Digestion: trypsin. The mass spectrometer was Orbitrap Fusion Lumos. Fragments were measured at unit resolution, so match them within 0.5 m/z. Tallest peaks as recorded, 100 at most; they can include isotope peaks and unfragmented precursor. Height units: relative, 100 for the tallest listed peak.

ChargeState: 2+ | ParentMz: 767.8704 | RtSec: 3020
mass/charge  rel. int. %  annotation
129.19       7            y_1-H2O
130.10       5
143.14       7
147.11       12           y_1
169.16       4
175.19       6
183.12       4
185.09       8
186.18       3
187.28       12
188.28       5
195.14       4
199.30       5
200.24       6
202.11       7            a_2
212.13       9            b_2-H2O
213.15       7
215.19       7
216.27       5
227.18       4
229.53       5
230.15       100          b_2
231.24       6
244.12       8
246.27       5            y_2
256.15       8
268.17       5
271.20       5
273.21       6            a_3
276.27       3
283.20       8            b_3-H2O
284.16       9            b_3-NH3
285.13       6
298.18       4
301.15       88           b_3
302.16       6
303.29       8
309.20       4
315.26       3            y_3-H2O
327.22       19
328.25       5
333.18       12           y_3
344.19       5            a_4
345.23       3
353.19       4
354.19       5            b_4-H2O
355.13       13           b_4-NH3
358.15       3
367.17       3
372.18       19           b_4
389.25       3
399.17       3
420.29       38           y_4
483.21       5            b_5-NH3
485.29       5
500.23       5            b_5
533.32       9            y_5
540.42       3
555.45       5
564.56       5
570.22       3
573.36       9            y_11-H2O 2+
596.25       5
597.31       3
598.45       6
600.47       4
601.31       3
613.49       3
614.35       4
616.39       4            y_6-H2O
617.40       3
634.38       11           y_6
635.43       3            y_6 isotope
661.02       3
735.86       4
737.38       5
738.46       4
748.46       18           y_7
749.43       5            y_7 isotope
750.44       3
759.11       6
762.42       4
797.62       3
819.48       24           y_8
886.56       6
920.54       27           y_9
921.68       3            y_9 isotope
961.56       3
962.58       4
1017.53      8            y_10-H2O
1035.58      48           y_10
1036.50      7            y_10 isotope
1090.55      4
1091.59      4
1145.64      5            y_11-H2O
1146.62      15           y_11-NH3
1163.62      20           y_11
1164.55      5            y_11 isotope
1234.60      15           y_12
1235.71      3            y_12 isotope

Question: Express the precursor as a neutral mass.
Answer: Using (m/z − 1.00728) × 2, the mass is 1533.726 Da.

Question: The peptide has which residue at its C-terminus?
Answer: Lysine, K.

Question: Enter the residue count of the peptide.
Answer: It contains 15 residues.

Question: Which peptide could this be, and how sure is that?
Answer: DNAAQDTANTISSVK (high, 99%)

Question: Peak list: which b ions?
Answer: b2, b3, b4 and b5.

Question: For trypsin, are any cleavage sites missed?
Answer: None.